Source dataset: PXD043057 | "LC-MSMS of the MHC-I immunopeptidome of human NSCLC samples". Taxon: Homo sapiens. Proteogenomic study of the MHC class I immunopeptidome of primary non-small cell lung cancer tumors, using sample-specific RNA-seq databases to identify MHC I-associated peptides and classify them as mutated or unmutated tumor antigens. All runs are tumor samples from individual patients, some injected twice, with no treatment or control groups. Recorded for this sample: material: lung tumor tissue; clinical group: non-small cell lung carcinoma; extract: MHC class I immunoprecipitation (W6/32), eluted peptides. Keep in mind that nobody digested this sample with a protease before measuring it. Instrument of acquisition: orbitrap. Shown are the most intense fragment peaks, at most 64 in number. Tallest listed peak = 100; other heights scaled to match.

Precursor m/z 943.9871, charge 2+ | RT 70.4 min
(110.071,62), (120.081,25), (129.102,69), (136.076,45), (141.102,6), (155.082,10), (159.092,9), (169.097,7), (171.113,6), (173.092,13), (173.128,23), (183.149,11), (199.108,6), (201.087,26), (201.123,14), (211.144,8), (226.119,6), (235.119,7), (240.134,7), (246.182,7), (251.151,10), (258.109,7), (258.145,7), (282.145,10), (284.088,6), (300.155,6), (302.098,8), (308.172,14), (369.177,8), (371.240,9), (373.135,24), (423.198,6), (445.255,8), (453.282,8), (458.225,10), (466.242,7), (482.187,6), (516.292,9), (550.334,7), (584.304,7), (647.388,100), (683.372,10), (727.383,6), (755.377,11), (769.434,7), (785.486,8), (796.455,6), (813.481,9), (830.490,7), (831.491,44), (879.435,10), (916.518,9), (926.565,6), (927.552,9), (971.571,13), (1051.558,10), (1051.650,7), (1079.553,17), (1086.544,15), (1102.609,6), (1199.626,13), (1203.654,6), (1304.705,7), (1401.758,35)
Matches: {"AEGDLPTTMGGPLPPHLAL": 0.99}
Molecular formula: C84H135N21O26S
Calculated monoisotopic mass: 1885.9608 Da
Precursor error: -0.6 ppm
Intensity explained: 39%
Backbone bonds with an ion: 11 of 18
Protein match: ATP-dependent RNA helicase A (DHX9, Q08211)
Protein positions: 101-119
Taxon: Homo sapiens
Residues whose order the peaks leave open: A1-E2, G10-L13, H16-L19
Explained peaks: 453.282 [y4]; 550.334 [y5]; 647.388 [y6]; 971.571 [y10]; 1102.609 [y11]; 1203.654 [y12]; 1304.705 [y13]; 1401.758 [y14]; 201.087 [b2]; 258.109 [b3]; 373.135 [b4]; 173.092 [a2]; 282.145 [internal PTT-H2O]; 284.088 [internal EGD-H2O]; 300.155 [internal PTT]; 302.098 [internal EGD]; 445.255 [internal LPPH]; 516.292 [internal PPHLA]; 110.071 [imm(H)]